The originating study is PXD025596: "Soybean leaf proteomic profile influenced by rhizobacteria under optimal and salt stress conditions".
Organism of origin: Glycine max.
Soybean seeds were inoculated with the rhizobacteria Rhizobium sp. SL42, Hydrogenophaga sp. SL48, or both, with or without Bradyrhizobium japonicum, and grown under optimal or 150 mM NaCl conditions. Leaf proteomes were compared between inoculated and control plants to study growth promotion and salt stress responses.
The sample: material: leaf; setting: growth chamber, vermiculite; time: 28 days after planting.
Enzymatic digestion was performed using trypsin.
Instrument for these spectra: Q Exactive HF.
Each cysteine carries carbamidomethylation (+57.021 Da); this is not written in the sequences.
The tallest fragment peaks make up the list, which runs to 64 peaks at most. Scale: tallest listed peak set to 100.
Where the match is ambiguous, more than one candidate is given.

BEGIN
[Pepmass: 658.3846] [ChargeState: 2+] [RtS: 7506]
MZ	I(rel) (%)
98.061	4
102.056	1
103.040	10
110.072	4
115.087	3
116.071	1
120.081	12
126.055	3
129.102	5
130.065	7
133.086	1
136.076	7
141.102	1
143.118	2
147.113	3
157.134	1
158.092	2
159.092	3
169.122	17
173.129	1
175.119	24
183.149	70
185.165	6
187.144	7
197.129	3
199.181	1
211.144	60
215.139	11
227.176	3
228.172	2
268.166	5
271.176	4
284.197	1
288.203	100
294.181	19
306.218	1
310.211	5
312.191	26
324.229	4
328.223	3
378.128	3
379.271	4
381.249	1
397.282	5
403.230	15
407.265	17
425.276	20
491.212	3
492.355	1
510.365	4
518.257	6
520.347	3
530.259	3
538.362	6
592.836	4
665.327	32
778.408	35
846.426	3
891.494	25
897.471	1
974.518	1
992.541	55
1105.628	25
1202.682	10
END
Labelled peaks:
| m/z | ion |
|---|---|
| 120.081 | F immonium |
| 158.092 | y1-NH3 |
| 175.119 | y1 |
| 183.149 | a2 |
| 187.144 | internal-LT-CO |
| 197.129 | internal-LT-H2O |
| 199.181 | internal-LI-CO |
| 211.144 | b2 |
| 215.139 | internal-LT |
| 227.176 | internal-LI |
| 271.176 | y2-NH3 |
| 288.203 | y2 |
| 294.181 | internal-PLT-H2O |
| 306.218 | b3-H2O |
| 310.211 | internal-LTL-H2O |
| 312.191 | internal-PLT |
| 324.229 | b3 |
| 328.223 | internal-LTL |
| 378.128 | internal-FDD |
| 397.282 | a4 |
| 403.230 | y3 |
| 407.265 | b4-H2O |
| 425.276 | b4 |
| 491.212 | internal-IFDD |
| 510.365 | a5 |
| 518.257 | y4 |
| 520.347 | b5-H2O |
| 538.362 | b5 |
| 592.836 | y10-H2O++ |
| 665.327 | y5 |
| 778.408 | y6 |
| 891.494 | y7 |
| 992.541 | y8 |
| 1105.628 | y9 |
| 1202.682 | y10 |
Peptide: IPLTLIFDDIR
Posterior probability: 0.99
Elemental formula: C62H102N14O17
Calculated mass: 1314.7547 Da
Precursor error: -0.1 ppm
Intensity explained: 86%
Protein match: Late-embryogenesis abundant protein 2 (LEA-2, C6T750)
Protein positions: 123-133
Taxon: Glycine max
Order not shown by the fragments: none